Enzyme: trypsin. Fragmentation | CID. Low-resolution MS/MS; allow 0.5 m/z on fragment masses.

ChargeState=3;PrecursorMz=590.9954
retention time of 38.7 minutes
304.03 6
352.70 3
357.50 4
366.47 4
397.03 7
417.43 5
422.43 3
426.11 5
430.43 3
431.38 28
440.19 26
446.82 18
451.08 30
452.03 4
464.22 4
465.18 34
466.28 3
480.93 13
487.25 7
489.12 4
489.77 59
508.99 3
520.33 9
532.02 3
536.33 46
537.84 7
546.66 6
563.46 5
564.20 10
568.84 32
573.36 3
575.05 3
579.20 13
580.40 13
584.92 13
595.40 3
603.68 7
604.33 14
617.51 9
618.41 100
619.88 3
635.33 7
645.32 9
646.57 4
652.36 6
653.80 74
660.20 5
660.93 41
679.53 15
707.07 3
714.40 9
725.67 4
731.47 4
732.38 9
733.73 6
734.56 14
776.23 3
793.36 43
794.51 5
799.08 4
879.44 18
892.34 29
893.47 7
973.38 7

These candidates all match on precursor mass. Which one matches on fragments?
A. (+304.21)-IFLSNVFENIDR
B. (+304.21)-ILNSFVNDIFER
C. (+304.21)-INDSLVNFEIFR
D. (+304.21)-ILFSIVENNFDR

B
Matched fragment ions of the b and y series: 7 for A, 13 for B, 4 for C and 3 for D.

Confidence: 0.99
Peaks accounted for: 304.03 [y2], 440.19 [b5(2+)], 446.82 [y7(2+)], 451.08 [y3], 452.03 [y3 isotope], 480.93 [b6-H2O(2+)], 489.77 [b6(2+)], 520.33 [y8(2+)], 564.20 [y4], 584.92 [precursor-H2O(3+)], 604.33 [b8(2+)], 645.32 [b3], 660.93 [b9(2+)], 714.40 [b4-H2O], 732.38 [b4], 734.56 [b10(2+)], 793.36 [y6], 794.51 [y6 isotope], 879.44 [b5], 892.34 [y7], 893.47 [y7 isotope]